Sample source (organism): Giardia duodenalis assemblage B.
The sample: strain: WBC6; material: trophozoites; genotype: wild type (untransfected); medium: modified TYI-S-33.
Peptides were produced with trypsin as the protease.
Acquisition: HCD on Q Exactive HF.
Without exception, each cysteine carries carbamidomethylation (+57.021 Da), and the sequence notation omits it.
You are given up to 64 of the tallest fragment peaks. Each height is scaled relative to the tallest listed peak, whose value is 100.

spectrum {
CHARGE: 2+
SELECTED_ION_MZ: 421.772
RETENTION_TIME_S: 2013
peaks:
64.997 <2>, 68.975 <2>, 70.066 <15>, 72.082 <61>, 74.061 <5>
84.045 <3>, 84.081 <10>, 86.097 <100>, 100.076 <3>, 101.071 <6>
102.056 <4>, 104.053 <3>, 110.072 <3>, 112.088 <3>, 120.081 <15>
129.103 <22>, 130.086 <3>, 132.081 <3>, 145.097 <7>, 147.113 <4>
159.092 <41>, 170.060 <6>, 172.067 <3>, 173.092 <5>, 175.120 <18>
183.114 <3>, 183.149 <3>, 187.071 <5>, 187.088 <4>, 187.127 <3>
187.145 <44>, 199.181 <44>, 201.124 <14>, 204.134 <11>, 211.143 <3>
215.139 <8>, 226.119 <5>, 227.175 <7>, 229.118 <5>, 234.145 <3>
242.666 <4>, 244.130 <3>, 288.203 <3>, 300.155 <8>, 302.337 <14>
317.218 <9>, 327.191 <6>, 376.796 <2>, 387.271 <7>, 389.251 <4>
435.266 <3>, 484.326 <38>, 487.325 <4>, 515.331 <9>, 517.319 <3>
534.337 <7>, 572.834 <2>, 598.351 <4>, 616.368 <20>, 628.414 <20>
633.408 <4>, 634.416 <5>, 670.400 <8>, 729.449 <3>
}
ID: LIEGILGK
P(correct): 99%
Other candidates: nothing close
Molecular formula: C39H71N9O11
Calculated monoisotopic mass: 841.5273 Da
Bonds covered: 6 of 7
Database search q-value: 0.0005
Observed mass: 841.529 Da
Order not shown by the fragments: G4-I5
Annotated peaks: 147.113: y1 | 204.134: y2 | 317.218: y3 | 487.325: y5 | 616.368: y6 | 729.449: y7 | 227.175: b2 | 129.103: y1-18 | 130.086: y1-17 | 598.351: y6-18 | 199.181: a2 | 300.155: internal IEG | 84.045: immonium E-18 | 84.081: immonium K-17 | 86.097: immonium L/I | 102.056: immonium E